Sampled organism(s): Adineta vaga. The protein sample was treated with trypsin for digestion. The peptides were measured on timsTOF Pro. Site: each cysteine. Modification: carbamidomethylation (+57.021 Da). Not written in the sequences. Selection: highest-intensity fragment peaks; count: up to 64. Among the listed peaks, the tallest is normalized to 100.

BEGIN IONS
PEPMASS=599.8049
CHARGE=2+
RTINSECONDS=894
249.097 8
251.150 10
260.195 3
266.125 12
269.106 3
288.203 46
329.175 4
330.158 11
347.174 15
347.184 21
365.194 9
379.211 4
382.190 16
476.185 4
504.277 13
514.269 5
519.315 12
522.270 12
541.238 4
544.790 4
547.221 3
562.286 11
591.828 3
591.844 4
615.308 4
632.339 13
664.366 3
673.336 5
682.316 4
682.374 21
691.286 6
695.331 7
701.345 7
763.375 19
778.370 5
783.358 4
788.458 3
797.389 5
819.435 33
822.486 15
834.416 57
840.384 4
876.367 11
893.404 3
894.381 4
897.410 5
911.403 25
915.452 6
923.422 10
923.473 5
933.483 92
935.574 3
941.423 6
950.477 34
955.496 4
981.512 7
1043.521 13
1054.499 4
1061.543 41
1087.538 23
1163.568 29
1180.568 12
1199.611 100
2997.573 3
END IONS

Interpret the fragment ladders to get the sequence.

The precursor, m/z 599.8049 with charge state 2+, has neutral mass 1197.595 Da.

y ions read from the C-terminal end; the starting point is water plus a proton (19.018):
y2 288.203: +269.185 = tentatively L/I + R, order unknown
y4 504.277: +216.074 = tentatively D + T, or E + S, order unknown
y5 632.339: +128.062 = Q
y6 763.375: +131.036 = M
y7 834.416: +71.041 = A
y8 933.483: +99.067 = V
y9 1061.543: +128.060 = Q
Whole peptide (MH+) minus the last y ion: 137.06 = H

The b-ion series, read from the N-terminus, with a start of 1.007 (one proton):
b2 266.125: +265.118 = tentatively H + Q, order unknown
b3 365.194: +99.069 = V
b 695.331: +330.137 = an unresolved gap
b 911.403: +216.072 = tentatively D + T, or E + S, order unknown
Subtract the last b ion from the whole peptide (MH+, less water): 269.19 = tentatively L/I + R, order unknown

Sequence with mass gaps: HQVAMQ<216.072><269.185>.

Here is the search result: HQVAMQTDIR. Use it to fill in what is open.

216.072 Da is TD, whose residues add up to 216.075.
269.185 Da is IR, whose residues add up to 269.185.
Calculated mass 1197.592 Da; observed 1197.595 Da.

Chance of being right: 99%
Annotation: 933.48 is y8, 834.42 is y7, 288.20 is y2, 1061.54 is y9, 911.40 is b8, 347.18 is b3-H2O, 763.38 is y6, 382.19 is y6++, 504.28 is y4, 1043.52 is y9-H2O, 632.34 is y5, 522.27 is y9-H2O++, 266.13 is b2, 365.19 is b3, 249.10 is b2-NH3, 695.33 is b6, 778.37 is b7-H2O, 894.38 is b8-NH3, 615.31 is y5-NH3